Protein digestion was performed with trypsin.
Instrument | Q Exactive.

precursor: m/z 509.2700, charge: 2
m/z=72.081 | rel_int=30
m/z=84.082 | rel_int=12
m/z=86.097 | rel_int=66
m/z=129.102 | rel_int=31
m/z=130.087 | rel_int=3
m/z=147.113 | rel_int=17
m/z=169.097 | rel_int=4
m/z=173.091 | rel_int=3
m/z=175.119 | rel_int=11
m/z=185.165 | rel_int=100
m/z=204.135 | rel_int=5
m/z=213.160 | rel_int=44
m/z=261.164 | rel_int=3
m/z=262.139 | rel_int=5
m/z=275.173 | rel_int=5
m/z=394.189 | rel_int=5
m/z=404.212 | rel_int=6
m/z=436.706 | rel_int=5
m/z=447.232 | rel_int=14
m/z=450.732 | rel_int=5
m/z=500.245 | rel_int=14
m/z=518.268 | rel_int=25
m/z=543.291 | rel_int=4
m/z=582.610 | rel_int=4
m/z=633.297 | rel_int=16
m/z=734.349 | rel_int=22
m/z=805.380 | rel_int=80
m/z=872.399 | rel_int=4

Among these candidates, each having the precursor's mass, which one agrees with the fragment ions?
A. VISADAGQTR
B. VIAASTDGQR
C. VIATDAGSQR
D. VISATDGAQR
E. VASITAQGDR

C, VIATDAGSQR. b and y ions matched in the spectrum: 3 for A, 4 for B, 7 for C, 3 for D and 1 for E.

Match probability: 99%
Annotation:
72.081 → imm(V)
86.097 → imm(L/I)
173.091 → int. AT
175.119 → y1
185.165 → a2
213.160 → b2
394.189 → y8-H2O^2
447.232 → y4
450.732 → y9-H2O^2
518.268 → y5
633.297 → y6
734.349 → y7
805.380 → y8